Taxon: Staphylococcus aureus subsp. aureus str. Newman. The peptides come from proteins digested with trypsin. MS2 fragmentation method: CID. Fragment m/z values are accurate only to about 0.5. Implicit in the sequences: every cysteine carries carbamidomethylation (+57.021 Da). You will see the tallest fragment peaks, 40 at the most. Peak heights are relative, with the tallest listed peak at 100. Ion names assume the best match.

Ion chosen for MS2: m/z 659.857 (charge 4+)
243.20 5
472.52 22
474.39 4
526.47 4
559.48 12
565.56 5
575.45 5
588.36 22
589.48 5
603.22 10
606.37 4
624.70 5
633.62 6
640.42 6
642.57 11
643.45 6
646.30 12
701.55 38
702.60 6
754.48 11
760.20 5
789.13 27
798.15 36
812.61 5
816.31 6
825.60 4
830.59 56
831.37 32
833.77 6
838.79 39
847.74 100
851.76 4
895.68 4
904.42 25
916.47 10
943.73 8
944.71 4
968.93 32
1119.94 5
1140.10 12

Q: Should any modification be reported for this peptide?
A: No, none.

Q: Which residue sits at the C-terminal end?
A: Lysine, written K.

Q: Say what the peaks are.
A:
474.39	y4
588.36	y5 +N
701.55	y6 +L
830.59	y7 +E
943.73	y8 +L
472.52	y8(2+)
816.31	y14(2+)
851.76	y15(2+) +A
916.47	y16(2+) +E
624.70	b11(2+)
754.48	b13(2+) +EM
847.74	b15(2+) +SV
904.42	b16(2+) +L
603.22	b16(3+)
968.93	b17(2+) +E
646.30	b17(3+)
812.61	y7-H2O
789.13	b14-H2O(2+)
838.79	b15-H2O(2+)
798.15	b14(2+) or b21(3+)
589.48	y5 isotope
702.60	y6 isotope
944.71	y8 isotope

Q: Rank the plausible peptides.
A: ANHEQIIEAIKEMSVLELNDLVK [very strong, 99%]

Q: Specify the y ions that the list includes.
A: y4, y5, y6, y7, y8, y14, y15 and y16.

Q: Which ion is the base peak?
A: What appears at m/z 847.74 is b15(2+), namely the first 15 residues (ANHEQIIEAIKEMSV), charge 2+.

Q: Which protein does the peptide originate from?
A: Large ribosomal subunit protein bL12 (rplL, A6QEJ2), residues 2 to 24.

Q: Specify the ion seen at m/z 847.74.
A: That peak, m/z 847.74, is b15(2+): the first 15 residues (ANHEQIIEAIKEMSV), charge 2+.